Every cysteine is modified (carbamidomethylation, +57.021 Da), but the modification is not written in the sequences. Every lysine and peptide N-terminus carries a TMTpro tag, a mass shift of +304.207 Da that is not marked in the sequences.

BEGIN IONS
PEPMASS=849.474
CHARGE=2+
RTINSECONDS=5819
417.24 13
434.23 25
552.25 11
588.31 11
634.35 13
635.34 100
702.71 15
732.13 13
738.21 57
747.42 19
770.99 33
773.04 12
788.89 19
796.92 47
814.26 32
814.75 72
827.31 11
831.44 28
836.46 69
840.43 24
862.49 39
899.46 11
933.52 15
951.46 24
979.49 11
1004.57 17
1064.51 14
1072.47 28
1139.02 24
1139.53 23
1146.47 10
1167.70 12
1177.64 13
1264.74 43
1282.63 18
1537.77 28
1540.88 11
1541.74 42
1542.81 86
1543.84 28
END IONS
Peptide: ESLLDAAYTALAR
Reliability: 99%
PTMs: only the fixed ones
Monoisotopic mass: 1696.9320 Da
Intensity explained: 29%
Source protein: Transcriptional regulator, TetR family (KY5_5335, A0A291QFW9)
Position in protein: 6-18
Species: Streptomyces formicae
Measured neutral mass: 1696.933 Da
Order taken from the database: T9-R13
Peak identities: {"b1": 434.23, "b3": 634.35, "b4": 747.42, "y8": 836.46, "precursor-H2O^2": 840.43, "b5": 862.49, "b6": 933.52, "y9": 951.46, "b7": 1004.57, "y10": 1064.51, "b8": 1167.70, "y11": 1177.64, "y12": 1264.74}

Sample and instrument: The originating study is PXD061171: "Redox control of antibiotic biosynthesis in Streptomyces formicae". Sample organism: Streptomyces formicae. Sample details: material: whole-cell biomass; medium: SFM agar; time: 5 days growth. Proteins were cut into peptides with trypsin. MS instrument: Orbitrap Eclipse | fragmentation: CID. Fragment m/z values are accurate only to about 0.5.